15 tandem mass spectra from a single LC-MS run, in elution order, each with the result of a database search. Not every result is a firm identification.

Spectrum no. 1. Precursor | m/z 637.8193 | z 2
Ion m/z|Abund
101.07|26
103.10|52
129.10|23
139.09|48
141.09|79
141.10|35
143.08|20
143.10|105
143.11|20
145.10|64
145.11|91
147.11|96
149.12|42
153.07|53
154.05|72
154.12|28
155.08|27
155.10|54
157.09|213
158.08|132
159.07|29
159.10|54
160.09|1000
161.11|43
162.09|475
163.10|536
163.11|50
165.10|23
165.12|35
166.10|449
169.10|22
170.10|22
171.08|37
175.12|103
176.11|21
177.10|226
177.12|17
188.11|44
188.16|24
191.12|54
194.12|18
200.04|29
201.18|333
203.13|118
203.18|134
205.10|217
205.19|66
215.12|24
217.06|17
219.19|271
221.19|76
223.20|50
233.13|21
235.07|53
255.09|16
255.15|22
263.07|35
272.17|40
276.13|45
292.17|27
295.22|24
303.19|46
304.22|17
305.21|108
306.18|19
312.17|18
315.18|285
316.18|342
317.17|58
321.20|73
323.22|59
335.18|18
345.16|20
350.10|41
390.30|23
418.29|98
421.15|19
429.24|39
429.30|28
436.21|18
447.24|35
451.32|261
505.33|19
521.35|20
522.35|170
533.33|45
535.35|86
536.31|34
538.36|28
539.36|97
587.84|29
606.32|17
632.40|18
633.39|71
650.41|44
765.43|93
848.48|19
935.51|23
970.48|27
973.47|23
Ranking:
- GFASM[+15.9949]DQAK[+304.2054]	highly likely
Taxon: Microcystis aeruginosa
Peak labels: y(1) = 451.32 | y(2) = 522.35 | y(3) = 650.41 | y(4) = 765.43 | b(2) = 205.10 | b(3) = 276.13 | y(2)-17 = 505.33 | y(3)-18 = 632.40 | y(3)-17 = 633.39 | y(5)-64 = 848.48 | y(6)-64 = 935.51 | b(4)-18 = 345.16 | a(2) = 177.10 | Imm-Q = 101.07 | tag ion = 305.21

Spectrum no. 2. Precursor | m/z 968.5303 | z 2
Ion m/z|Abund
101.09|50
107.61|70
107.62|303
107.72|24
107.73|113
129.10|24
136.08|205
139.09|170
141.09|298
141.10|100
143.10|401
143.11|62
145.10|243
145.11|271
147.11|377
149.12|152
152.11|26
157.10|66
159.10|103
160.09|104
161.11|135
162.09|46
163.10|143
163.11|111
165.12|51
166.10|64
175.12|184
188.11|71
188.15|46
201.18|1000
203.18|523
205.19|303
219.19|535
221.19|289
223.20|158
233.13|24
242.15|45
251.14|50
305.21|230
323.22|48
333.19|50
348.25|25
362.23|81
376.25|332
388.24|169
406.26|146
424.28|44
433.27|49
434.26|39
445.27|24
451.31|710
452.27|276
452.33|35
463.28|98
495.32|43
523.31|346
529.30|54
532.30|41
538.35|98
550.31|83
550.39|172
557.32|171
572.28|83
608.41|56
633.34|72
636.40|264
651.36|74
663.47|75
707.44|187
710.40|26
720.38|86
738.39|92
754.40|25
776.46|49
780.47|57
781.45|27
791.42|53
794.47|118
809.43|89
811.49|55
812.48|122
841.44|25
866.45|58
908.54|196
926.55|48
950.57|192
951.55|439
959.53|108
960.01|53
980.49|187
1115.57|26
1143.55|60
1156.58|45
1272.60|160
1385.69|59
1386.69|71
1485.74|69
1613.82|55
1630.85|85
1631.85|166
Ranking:
- [+304.2054]-TGSTSAGNYEIVK[+304.2054] as its M+1 isotope	almost certain
Taxon: Microcystis aeruginosa
Peak labels: y(1) = 451.31 | y(2) = 550.39 | y(3) = 663.47 | b(1) = 406.26 | b(2) = 463.28 | b(3) = 550.31 | b(4) = 651.36 | b(5) = 738.39 | b(6) = 809.43 | b(7) = 866.45 | b(8) = 980.49 | b(9) = 1143.55 | b(10) = 1272.60 | b(11) = 1385.69 | b(2)-18 = 445.27 | b(3)-18 = 532.30 | b(4)-18 = 633.34 | b(5)-18 = 720.38 | b(6)-18 = 791.42 | a(5) = 710.40 | precursor-17(2+) = 959.53 | Imm-Y = 136.08 | b(11) iso1 = 1386.69

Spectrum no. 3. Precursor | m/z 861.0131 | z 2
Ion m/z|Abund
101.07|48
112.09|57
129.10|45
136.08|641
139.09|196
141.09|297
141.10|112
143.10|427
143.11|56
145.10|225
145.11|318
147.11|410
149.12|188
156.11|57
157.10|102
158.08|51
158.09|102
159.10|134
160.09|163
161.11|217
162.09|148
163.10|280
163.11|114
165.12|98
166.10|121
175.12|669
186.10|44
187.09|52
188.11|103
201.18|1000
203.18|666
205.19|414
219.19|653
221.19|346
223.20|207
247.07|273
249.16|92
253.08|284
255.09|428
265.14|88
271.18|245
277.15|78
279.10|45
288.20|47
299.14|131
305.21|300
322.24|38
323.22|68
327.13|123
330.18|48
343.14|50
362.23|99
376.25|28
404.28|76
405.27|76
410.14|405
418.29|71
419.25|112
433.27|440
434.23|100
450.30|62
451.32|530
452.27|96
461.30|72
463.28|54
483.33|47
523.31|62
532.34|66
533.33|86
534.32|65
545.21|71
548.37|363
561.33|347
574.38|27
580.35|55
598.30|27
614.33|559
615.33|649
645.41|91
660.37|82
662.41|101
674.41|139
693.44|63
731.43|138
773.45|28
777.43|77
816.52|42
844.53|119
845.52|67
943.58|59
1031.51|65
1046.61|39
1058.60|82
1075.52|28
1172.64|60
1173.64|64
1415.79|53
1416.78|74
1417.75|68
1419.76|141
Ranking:
- [+304.2054]-QQIGLVDNPK[+304.2054] as its M+1 isotope	almost certain
Taxon: Microcystis aeruginosa
Peak labels: y(1) = 451.32 | y(2) = 548.37 | y(3) = 662.41 | y(4) = 777.43 | y(7) = 1046.61 | y(8)(2+) = 580.35 | b(1) = 433.27 | b(2) = 561.33 | b(3) = 674.41 | b(4) = 731.43 | b(6) = 943.58 | b(7) = 1058.60 | b(8) = 1172.64 | a(1) = 405.27 | a(2) = 533.33 | Imm-Q = 101.07 | tag ion = 305.21 | b(8) iso1 = 1173.64

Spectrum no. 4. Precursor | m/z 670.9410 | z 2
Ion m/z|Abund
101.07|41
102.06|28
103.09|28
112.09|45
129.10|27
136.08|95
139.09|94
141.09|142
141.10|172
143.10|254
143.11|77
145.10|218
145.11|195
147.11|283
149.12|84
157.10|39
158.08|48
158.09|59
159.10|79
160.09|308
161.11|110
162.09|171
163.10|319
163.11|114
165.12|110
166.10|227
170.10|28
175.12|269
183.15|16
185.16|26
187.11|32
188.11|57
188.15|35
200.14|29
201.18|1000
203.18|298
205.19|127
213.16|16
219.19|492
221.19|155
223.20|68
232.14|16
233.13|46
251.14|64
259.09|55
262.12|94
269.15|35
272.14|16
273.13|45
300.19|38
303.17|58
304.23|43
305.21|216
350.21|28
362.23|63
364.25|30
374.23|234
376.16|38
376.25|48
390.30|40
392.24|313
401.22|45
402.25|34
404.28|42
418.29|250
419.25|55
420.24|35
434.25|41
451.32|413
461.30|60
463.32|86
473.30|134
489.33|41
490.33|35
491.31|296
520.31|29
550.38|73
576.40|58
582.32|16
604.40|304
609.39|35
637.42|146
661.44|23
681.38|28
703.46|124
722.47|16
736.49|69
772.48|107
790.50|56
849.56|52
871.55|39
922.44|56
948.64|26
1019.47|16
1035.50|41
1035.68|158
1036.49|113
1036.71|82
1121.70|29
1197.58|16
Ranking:
- [+304.2054]-SVIVSVK[+304.2054] as its M+1 isotope	almost certain
Taxon: Microcystis aeruginosa
Peak labels: y(1) = 451.32 | y(2) = 550.38 | y(3) = 637.42 | y(4) = 736.49 | y(5) = 849.56 | y(6) = 948.64 | b(1) = 392.24 | b(2) = 491.31 | b(3) = 604.40 | b(4) = 703.46 | b(5) = 790.50 | b(2)-18 = 473.30 | b(5)-18 = 772.48 | b(6)-18 = 871.55 | a(1) = 364.25 | a(2) = 463.32 | a(3) = 576.40 | precursor-18(2+) = 661.44 | internal IVS = 300.19 | tag ion = 305.21

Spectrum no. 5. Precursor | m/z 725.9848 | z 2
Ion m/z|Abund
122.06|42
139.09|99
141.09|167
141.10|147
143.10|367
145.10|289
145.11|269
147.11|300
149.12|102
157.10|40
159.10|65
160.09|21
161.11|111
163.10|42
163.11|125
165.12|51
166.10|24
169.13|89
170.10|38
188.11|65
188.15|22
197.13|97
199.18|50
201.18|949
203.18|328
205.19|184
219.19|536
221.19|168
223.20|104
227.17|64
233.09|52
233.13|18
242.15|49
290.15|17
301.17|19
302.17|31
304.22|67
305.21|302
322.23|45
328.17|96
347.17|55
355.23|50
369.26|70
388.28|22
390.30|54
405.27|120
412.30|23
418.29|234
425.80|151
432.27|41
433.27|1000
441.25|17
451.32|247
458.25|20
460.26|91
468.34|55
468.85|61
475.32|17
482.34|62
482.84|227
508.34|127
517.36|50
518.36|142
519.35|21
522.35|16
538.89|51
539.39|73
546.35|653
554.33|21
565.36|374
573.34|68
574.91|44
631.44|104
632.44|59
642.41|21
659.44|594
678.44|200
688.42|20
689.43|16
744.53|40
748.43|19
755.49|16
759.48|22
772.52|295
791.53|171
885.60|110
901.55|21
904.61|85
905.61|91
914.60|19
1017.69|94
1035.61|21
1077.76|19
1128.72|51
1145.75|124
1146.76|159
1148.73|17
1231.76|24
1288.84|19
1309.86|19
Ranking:
- [+304.2054]-QLIIIGGK[+304.2054] as its M+1 isotope	almost certain
Taxon: Microcystis aeruginosa
Peak labels: y(1) = 451.32 | y(2) = 508.34 | y(3) = 565.36 | y(4) = 678.44 | y(5) = 791.53 | y(6) = 904.61 | y(7) = 1017.69 | b(1) = 433.27 | b(2) = 546.35 | b(3) = 659.44 | b(4) = 772.52 | b(5) = 885.60 | b(3)-17 = 642.41 | b(4)-17 = 755.49 | a(1) = 405.27 | a(3) = 631.44 | a(4) = 744.53 | tag ion = 305.21 | y(6) iso1 = 905.61

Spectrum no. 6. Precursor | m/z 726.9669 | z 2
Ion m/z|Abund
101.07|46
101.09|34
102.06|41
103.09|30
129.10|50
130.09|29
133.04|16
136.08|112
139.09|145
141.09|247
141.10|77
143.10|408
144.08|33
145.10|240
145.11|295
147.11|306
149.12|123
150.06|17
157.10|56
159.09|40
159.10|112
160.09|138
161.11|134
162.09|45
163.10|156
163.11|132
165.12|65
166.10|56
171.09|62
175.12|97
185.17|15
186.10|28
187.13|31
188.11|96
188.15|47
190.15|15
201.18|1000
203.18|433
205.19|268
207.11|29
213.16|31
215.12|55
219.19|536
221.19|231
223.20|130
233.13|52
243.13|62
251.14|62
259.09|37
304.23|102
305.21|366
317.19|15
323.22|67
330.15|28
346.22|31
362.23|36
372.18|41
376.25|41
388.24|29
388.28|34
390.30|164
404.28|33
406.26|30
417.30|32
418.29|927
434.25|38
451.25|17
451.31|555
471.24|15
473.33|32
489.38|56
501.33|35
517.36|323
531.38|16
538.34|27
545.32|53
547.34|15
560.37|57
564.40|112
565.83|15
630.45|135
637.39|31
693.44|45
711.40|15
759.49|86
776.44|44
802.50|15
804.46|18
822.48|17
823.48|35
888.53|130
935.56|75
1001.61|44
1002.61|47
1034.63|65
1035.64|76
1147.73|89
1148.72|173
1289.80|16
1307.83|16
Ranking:
- [+304.2054]-LVLEEIK[+304.2054] as its M+1 isotope	almost certain
Taxon: Microcystis aeruginosa
Peak labels: y(1) = 451.31 | y(2) = 564.40 | y(3) = 693.44 | y(4) = 822.48 | y(5) = 935.56 | y(6) = 1034.63 | b(1) = 418.29 | b(2) = 517.36 | b(3) = 630.45 | b(4) = 759.49 | b(5) = 888.53 | b(6) = 1001.61 | y(4)-18 = 804.46 | a(1) = 390.30 | internal LEE = 372.18 | internal VLEE = 471.24 | Imm-E = 102.06 | tag ion = 305.21 | y(4) iso1 = 823.48 | b(6) iso1 = 1002.61 | y(6) iso1 = 1035.64

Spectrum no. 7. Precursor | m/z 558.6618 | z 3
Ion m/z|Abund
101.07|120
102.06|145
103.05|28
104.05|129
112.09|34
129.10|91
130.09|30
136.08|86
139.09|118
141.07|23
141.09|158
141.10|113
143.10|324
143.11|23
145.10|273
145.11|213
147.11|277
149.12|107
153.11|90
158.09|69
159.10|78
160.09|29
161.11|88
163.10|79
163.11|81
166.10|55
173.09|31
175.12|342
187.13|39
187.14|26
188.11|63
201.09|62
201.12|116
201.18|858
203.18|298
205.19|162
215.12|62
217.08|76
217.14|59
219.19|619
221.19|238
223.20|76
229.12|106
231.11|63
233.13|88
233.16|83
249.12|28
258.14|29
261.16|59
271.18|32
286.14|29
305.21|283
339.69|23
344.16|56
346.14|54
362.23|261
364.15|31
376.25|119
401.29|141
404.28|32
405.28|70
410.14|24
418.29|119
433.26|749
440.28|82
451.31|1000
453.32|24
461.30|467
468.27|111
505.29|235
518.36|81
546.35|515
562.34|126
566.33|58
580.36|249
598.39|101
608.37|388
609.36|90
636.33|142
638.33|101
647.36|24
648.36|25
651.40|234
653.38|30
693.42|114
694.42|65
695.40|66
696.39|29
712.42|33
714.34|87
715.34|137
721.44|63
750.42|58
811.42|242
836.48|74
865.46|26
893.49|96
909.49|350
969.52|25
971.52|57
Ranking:
- [+304.2054]-QIFTDIAEK[+304.2054] as its M+1 isotope	almost certain
Taxon: Microcystis aeruginosa
Peak labels: y(1) = 451.31 | y(2) = 580.36 | y(3) = 651.40 | b(1) = 433.26 | b(2) = 546.35 | b(3) = 693.42 | b(5) = 909.49 | y(2)-18 = 562.34 | a(1) = 405.28 | a(2) = 518.36 | internal FTD-18 = 346.14 | internal FTD = 364.15 | Imm-Q = 101.07 | Imm-E = 102.06 | tag ion = 305.21

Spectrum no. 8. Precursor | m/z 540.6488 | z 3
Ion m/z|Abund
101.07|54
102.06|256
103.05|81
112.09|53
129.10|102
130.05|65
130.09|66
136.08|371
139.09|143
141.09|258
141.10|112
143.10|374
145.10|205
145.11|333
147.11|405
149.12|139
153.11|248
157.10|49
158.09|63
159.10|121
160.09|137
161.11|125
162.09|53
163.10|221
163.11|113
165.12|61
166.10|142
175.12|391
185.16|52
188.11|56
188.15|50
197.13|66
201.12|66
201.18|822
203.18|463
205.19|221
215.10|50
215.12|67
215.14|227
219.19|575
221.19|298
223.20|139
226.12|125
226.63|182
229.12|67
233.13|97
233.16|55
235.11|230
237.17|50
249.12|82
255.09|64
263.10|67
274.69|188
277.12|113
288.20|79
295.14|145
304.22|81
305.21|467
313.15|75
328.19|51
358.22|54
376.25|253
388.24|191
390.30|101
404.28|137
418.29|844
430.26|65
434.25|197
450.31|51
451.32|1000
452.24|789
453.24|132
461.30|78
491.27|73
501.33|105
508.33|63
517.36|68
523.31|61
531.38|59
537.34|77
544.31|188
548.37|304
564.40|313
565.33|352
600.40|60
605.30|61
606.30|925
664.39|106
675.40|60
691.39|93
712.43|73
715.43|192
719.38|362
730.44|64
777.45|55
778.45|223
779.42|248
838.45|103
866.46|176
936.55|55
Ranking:
- [+304.2054]-M[+15.9949]IVDFELK[+304.2054] as its M+1 isotope	almost certain
Taxon: Microcystis aeruginosa
Peak labels: y(1) = 451.32 | y(2) = 564.40 | b(1) = 452.24 | b(2) = 565.33 | b(3) = 664.39 | b(4) = 779.42 | b(2)-64 = 501.33 | b(3)-64 = 600.40 | b(4)-64 = 715.43 | a(2) = 537.34 | Imm-E = 102.06 | tag ion = 305.21

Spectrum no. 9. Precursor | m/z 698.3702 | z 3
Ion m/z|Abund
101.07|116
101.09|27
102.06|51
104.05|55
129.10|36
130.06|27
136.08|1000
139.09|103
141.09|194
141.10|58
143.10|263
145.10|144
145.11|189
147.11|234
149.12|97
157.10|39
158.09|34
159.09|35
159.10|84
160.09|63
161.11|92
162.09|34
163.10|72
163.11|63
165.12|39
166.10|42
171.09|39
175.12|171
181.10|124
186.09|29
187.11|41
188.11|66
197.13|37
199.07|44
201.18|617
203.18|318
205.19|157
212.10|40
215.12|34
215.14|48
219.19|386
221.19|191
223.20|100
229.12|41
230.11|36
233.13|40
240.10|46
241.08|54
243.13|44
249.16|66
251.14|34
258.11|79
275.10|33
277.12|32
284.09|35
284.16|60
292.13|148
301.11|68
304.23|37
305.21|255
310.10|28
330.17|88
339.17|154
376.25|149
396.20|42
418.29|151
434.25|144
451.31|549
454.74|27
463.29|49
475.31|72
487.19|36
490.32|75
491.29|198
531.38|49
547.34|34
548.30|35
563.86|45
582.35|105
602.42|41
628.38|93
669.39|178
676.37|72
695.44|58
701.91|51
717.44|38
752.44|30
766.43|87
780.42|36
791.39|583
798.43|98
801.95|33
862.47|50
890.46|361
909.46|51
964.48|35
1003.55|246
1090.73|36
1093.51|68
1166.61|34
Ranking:
- [+304.2054]-WGQDVLYQESMK[+304.2054] as its M+1 isotope	almost certain
Taxon: Microcystis aeruginosa
Peak labels: y(1) = 451.31 | y(2) = 582.35 | y(3) = 669.39 | y(4) = 798.43 | b(1) = 491.29 | b(3) = 676.37 | b(4) = 791.39 | b(5) = 890.46 | b(6) = 1003.55 | b(7) = 1166.61 | y(4)-18 = 780.42 | y(5)-17 = 909.46 | y(5)-18(2+) = 454.74 | a(1) = 463.29 | a(5) = 862.47 | internal GQD = 301.11 | Imm-Q = 101.07 | Imm-E = 102.06 | Imm-M = 104.05 | Imm-Y = 136.08 | Imm-W = 159.09 | tag ion = 305.21

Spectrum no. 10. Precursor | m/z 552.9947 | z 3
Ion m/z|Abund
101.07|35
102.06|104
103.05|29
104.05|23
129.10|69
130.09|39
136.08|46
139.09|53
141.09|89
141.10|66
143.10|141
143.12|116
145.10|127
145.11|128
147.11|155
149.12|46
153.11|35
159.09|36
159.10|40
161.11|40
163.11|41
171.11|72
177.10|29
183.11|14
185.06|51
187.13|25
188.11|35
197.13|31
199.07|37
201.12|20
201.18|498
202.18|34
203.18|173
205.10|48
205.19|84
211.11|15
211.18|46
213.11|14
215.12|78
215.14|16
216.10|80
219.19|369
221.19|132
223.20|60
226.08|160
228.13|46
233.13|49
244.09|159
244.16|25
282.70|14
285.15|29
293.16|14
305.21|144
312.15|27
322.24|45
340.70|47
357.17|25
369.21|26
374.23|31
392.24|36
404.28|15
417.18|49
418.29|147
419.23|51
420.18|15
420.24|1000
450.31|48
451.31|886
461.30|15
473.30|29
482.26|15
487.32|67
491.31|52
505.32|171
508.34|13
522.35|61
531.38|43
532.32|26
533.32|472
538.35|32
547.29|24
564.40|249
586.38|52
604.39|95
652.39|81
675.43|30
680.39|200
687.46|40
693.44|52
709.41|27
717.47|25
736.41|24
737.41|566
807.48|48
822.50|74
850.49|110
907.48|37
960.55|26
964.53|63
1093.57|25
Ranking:
- [+304.2054]-VTLSEEELK[+304.2054] as its M+1 isotope	highly likely
Taxon: Microcystis aeruginosa
Peak labels: y(1) = 451.31 | y(2) = 564.40 | y(2)(2+) = 282.70 | y(3) = 693.44 | b(1) = 404.28 | b(2) = 505.32 | y(3)-18 = 675.43 | b(2)-18 = 487.32 | Imm-E = 102.06 | tag ion = 305.21

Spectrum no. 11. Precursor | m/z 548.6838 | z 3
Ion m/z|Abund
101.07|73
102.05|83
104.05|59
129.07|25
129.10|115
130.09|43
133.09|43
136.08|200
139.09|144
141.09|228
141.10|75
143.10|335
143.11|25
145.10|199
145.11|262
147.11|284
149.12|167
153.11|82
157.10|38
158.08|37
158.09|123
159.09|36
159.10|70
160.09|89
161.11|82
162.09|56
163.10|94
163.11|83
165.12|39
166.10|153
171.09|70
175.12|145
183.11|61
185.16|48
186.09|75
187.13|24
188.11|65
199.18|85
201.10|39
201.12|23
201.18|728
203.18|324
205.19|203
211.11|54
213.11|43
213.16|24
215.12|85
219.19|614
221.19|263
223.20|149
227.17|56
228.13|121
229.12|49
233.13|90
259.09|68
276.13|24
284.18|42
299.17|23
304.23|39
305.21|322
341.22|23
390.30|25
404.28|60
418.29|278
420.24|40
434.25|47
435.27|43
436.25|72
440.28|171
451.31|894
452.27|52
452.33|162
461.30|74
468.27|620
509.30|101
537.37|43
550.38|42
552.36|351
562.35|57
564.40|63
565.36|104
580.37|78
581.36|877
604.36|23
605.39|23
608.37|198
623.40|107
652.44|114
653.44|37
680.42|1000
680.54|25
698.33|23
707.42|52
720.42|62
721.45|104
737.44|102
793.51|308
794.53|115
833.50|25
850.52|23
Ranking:
- [+304.2054]-YLVILNATK[+304.2054] as its M+1 isotope	almost certain
Taxon: Microcystis aeruginosa
Peak labels: y(1) = 451.31 | y(2) = 552.36 | y(3) = 623.40 | y(4) = 737.44 | y(5) = 850.52 | b(1) = 468.27 | b(2) = 581.36 | b(3) = 680.42 | b(4) = 793.51 | y(3)-18 = 605.39 | y(4)-17 = 720.42 | y(5)-17 = 833.50 | a(1) = 440.28 | internal LNA = 299.17 | internal ILN = 341.22 | Imm-Y = 136.08 | tag ion = 305.21

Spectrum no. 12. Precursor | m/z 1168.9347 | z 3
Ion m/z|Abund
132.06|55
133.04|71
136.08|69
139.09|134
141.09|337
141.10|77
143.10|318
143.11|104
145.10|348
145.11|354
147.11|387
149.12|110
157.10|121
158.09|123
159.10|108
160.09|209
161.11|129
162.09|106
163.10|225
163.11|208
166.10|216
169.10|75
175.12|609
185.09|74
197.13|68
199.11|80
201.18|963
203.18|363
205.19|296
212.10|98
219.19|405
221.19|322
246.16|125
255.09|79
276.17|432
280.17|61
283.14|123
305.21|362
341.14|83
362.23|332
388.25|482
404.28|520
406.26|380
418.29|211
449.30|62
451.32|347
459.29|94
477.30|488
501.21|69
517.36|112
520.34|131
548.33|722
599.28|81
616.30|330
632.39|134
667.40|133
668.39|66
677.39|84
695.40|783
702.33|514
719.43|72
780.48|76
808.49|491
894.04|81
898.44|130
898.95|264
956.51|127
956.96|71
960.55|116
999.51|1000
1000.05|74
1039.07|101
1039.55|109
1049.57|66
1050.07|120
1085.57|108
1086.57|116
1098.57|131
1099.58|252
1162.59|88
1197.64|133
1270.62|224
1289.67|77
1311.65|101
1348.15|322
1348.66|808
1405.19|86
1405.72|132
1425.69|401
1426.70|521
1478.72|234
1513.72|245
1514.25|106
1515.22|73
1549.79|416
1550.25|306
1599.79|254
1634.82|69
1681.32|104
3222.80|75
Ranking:
- [+304.2054]-TAAFIPVQEMSIN[+0.9840]RVDNPEEVLQPNETR as its M+2 isotope	more likely than not
- [+304.2054]-TAAFIPVQ[+0.9840]EMSINRVDNPEEVLQPNETR as its M+2 isotope	less likely
Taxon: Microcystis aeruginosa
Peak labels under the best match: y(1) = 175.12 | y(2) = 276.17 | y(5) = 616.30 | y(8) = 956.51 | y(9) = 1085.57 | y(11) = 1311.65 | y(12) = 1425.69 | y(15)(2+) = 898.44 | y(23)(2+) = 1348.15 | y(26)(2+) = 1513.72 | b(1) = 406.26 | b(2) = 477.30 | b(3) = 548.33 | b(4) = 695.40 | b(5) = 808.49 | b(16)(2+) = 1039.55 | b(25)(2+) = 1549.79 | y(1)-17 = 158.09 | y(5)-17 = 599.28 | b(2)-18 = 459.29 | b(4)-18 = 677.39 | a(2) = 449.30 | a(3) = 520.34 | precursor-17(3+) = 1162.59 | internal NPE = 341.14 | y(15)(2+) iso1 = 898.95 | y(9) iso1 = 1086.57 | y(23)(2+) iso1 = 1348.66 | y(12) iso1 = 1426.70

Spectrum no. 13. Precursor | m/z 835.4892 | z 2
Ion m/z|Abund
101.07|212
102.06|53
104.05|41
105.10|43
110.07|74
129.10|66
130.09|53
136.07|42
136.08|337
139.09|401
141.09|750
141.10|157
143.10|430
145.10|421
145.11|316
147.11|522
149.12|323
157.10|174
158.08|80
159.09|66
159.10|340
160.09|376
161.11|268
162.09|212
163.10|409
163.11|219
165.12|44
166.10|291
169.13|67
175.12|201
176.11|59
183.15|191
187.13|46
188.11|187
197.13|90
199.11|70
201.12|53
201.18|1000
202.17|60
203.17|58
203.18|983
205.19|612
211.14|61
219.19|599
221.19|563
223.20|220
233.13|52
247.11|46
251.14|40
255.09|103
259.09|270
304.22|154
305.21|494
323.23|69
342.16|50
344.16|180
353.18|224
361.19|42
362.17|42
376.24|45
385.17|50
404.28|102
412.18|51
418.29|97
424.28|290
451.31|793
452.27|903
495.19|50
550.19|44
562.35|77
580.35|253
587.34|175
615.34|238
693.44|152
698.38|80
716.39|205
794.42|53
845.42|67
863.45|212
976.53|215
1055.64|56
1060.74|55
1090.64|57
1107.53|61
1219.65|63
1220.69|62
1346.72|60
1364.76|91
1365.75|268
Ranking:
- [+304.2054]-FYTFLLEK[+304.2054] as its M+1 isotope	almost certain
Taxon: Microcystis aeruginosa
Peak labels: y(1) = 451.31 | y(2) = 580.35 | y(3) = 693.44 | b(1) = 452.27 | b(2) = 615.34 | b(3) = 716.39 | b(4) = 863.45 | b(5) = 976.53 | y(2)-18 = 562.35 | b(3)-18 = 698.38 | a(1) = 424.28 | a(2) = 587.34 | internal YTF = 412.18 | Imm-E = 102.06 | Imm-Y = 136.08 | tag ion = 305.21

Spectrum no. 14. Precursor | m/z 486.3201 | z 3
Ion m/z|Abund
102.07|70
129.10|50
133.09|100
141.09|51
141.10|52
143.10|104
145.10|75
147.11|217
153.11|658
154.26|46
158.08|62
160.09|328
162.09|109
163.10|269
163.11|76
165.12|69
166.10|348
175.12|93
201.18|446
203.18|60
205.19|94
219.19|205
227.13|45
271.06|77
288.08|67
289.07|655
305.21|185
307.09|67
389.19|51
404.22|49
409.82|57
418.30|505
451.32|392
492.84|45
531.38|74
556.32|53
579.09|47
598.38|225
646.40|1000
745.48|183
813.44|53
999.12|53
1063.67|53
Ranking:
- [+304.2054]-LLDVLFK[+304.2054] as its M+1 isotope	almost certain
Taxon: Microcystis aeruginosa
Peak labels: y(1) = 451.32 | y(2) = 598.38 | b(1) = 418.30 | b(2) = 531.38 | b(3) = 646.40 | b(4) = 745.48 | tag ion = 305.21

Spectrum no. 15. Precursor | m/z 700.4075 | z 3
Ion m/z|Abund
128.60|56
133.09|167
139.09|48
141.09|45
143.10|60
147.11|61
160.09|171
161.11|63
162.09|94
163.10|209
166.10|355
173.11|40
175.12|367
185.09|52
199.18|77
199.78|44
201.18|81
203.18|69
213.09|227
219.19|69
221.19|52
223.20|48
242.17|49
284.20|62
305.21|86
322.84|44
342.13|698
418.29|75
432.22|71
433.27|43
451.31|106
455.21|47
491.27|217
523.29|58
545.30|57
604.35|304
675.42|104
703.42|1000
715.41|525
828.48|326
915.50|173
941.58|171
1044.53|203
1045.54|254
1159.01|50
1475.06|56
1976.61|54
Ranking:
- [+304.2054]-GELVPDELLLGLIQER as its M+1 isotope	almost certain
Taxon: Microcystis aeruginosa
Peak labels: y(1) = 175.12 | y(3) = 432.22 | y(4) = 545.30 | y(6) = 715.41 | y(7) = 828.48 | y(8) = 941.58 | b(2) = 491.27 | b(3) = 604.35 | b(4) = 703.42 | b(6) = 915.50 | b(7) = 1044.53 | a(4) = 675.42 | internal PD-28 = 185.09 | internal PD = 213.09 | internal LLG = 284.20 | internal PDE = 342.13 | internal PDEL = 455.21 | b(7) iso1 = 1045.54

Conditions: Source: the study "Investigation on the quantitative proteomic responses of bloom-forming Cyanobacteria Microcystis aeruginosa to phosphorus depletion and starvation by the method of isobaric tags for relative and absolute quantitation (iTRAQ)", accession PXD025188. The sample derives from Microcystis aeruginosa. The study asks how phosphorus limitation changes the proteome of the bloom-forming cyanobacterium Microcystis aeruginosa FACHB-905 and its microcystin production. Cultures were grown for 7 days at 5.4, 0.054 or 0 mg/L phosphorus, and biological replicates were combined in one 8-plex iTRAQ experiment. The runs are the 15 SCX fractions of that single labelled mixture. The sample: strain: FACHB-905; material: cells; medium: BG-11 with varied phosphorus; time: 7 days; mixed conditions: phosphorus 5.4 mg/L (2 replicates), 0.054 mg/L (3 replicates), 0 mg/L (3 replicates); fraction: SCX fraction 6. The protein sample was treated with trypsin for digestion. Spectra were recorded on Q Exactive HF using HCD fragmentation.